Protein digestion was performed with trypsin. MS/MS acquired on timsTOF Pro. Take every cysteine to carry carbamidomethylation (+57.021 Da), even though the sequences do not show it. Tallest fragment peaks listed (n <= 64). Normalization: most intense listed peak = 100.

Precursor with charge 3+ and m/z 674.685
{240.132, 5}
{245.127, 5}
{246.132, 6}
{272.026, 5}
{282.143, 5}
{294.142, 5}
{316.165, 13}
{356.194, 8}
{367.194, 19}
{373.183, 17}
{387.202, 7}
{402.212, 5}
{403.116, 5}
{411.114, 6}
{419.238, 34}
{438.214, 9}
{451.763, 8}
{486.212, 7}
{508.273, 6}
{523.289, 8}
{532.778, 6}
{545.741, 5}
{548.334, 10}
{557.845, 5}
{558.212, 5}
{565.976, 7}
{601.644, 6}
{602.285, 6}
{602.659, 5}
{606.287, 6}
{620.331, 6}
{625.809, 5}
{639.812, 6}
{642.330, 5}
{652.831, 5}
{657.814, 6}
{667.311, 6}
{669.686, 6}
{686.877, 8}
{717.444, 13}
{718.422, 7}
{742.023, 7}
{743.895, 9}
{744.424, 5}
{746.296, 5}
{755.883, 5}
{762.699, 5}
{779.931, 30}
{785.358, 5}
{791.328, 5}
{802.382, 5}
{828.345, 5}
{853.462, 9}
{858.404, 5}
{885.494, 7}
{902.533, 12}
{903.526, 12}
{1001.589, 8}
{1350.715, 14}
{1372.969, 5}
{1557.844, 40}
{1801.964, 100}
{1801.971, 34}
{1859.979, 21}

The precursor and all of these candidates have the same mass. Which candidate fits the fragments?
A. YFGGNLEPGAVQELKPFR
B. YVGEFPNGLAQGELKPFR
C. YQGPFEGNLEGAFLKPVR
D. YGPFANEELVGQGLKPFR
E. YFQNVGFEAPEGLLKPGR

D. Tally of matched b and y ions: 1 for A, 2 for B, 0 for C, 10 for D and 0 for E.

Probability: 0.99
Ions assigned: {"internal-PFA": 316.165, "internal-GQGL": 356.194, "y(3)-NH3": 402.212, "y(3)": 419.238, "y(8)++": 451.763, "y(10)++": 557.845, "y(17)+++": 620.331, "y(12)++": 686.877, "y(6)": 717.444, "y(13)++": 743.895, "y(8)-NH3": 885.494, "y(8)": 902.533, "y(9)": 1001.589, "y(14)": 1557.844, "y(16)": 1801.964}